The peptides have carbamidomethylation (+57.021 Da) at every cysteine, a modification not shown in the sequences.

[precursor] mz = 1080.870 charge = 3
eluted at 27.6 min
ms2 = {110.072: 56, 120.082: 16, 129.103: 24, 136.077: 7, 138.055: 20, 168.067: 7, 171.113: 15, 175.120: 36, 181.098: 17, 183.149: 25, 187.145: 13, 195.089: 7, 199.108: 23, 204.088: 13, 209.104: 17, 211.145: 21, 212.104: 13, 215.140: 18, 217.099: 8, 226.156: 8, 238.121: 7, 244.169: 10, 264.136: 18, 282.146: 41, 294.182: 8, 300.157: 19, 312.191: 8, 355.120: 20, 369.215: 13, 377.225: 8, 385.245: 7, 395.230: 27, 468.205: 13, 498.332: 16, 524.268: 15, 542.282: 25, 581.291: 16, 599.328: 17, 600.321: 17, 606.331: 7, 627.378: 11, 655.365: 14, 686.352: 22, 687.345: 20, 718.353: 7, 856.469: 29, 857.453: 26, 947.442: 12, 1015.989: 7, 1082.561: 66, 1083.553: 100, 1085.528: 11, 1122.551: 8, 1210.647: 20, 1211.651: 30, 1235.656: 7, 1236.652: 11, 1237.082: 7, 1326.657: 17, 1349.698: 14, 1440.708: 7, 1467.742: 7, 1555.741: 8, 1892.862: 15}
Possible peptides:
- LPTTLELGHCIIHAENDDKPEGLSPNVN[Deamidated]R (75%)
- LPTTLELGHCIIHAEN[Deamidated]DDKPEGLSPNVNR (10%)
- LPTTLELGHCIIHAENDDKPEGLSPN[Deamidated]VNR (10%)
Too few site-determining ions to place the modification firmly.
Peak labels (top candidate): {"175.120": "y1", "600.321": "y5", "687.345": "y6", "857.453": "y8", "1083.553": "y10", "542.282": "y10²⁺", "1211.651": "y11", "606.331": "y11²⁺", "1326.657": "y12", "1555.741": "y14", "1892.862": "y17", "1237.082": "y22²⁺", "211.145": "b2", "312.191": "b3", "655.365": "b6", "1122.551": "b10", "1235.656": "b11", "294.182": "b3-H2O", "395.230": "b4-H2O", "1467.742": "b27-NH3²⁺", "183.149": "a2", "627.378": "a6", "171.113": "int LG", "181.098": "int PT-H2O", "187.145": "int TL-CO", "195.089": "int GH", "199.108": "int PT", "209.104": "int HA", "212.104": "int PN", "215.140": "int TL", "226.156": "int KP", "282.146": "int PTT-H2O", "300.157": "int PTT", "355.120": "int GHC", "468.205": "int LGHC", "524.268": "int HCII", "110.072": "imm. H"}

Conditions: The enzyme used for digestion was trypsin. Setup: Q Exactive, HCD.